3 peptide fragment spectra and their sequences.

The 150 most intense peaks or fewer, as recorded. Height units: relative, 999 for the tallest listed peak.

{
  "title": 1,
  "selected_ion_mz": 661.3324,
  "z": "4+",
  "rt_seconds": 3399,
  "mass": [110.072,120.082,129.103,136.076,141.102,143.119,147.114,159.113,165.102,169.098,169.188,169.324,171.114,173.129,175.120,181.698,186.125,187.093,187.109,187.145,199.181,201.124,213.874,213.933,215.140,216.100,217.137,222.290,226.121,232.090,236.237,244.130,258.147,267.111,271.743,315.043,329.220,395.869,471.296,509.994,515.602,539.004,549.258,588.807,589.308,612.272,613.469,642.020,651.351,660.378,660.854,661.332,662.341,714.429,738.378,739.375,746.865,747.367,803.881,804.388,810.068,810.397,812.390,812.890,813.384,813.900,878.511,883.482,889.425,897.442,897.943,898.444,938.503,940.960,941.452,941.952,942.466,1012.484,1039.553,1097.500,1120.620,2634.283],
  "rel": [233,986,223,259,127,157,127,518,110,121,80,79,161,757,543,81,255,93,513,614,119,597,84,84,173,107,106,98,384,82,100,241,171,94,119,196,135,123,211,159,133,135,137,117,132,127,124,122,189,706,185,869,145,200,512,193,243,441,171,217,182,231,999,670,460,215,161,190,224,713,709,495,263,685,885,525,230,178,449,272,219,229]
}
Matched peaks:
mz,ion
175.120,y1
226.121,y3^2+
651.351,y5
738.378,y6
938.503,y8
1039.553,y9
588.807,y10^2+
746.865,y13^2+
812.390,y14^2+
897.442,y16^2+
940.960,y17^2+
803.881,y14-NH3^2+
244.130,internal-VSG
258.147,internal-SGL
110.072,immonium H
120.082,immonium F
589.308,y10^2+ isotope
739.375,y6 isotope
747.367,y13^2+ isotope
804.388,y14-NH3^2+ isotope
812.890,y14^2+ isotope
813.384,y14^2+ 2nd isotope
897.943,y16^2+ isotope
898.444,y16^2+ 2nd isotope
Assignment: LPSAHRVSGLMMANHTSISSLFER isolated at M+1 (strong)

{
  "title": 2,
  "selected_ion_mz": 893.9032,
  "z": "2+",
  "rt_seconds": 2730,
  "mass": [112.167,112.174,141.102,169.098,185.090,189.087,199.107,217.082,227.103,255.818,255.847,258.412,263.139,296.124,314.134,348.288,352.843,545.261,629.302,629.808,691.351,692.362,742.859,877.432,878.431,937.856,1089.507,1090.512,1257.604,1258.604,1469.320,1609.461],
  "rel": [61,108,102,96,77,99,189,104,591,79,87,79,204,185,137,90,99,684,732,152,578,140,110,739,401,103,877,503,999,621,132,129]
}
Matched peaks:
mz,ion
263.139,y2
691.351,y6
877.432,y7
1089.507,y9
545.261,y9^2+
1257.604,y11
629.302,y11^2+
217.082,b2
189.087,a2
141.102,internal-PA-CO
169.098,internal-PA
185.090,internal-SP
199.107,internal-PQ(+0.98)-CO
227.103,internal-PQ(+0.98)
296.124,internal-ESP-H2O
314.134,internal-ESP
629.808,y11^2+ isotope
878.431,y7 isotope
1090.512,y9 isotope
1258.604,y11 isotope
Assignment: SESPQ(+0.98)PAPDWGSQRPF (strong)
Precursor error: -2.2 ppm

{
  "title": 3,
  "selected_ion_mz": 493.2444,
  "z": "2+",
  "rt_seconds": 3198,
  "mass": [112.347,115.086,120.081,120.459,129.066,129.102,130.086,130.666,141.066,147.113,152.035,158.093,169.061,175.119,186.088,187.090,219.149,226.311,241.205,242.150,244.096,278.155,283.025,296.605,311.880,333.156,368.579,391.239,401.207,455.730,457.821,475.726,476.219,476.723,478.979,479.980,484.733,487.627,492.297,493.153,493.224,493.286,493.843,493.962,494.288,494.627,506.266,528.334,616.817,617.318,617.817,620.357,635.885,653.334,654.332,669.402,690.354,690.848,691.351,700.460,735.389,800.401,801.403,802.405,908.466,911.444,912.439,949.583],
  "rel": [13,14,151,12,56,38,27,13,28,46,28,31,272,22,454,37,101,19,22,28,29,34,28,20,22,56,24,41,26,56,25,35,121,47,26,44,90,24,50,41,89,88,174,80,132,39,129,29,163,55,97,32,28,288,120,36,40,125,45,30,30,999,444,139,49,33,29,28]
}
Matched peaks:
mz,ion
147.113,y1
278.155,y2
391.239,y3
506.266,y4
653.334,y5
800.401,y6
186.088,b2
333.156,b3
129.102,y1-H2O
130.086,y1-NH3
911.444,y7-NH3
455.730,y7-H2O^2+
169.061,b2-NH3
158.093,a2
484.733,prec-NH3^2+
120.081,immonium F
187.090,b2 isotope
654.332,y5 isotope
801.403,y6 isotope
802.405,y6 2nd isotope
912.439,y7-NH3 isotope
Assignment: GQFFDLMK (very strong)
Precursor error: +0.4 ppm

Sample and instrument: The sample material stems from Homo sapiens. Fragmentation was carried out by HCD.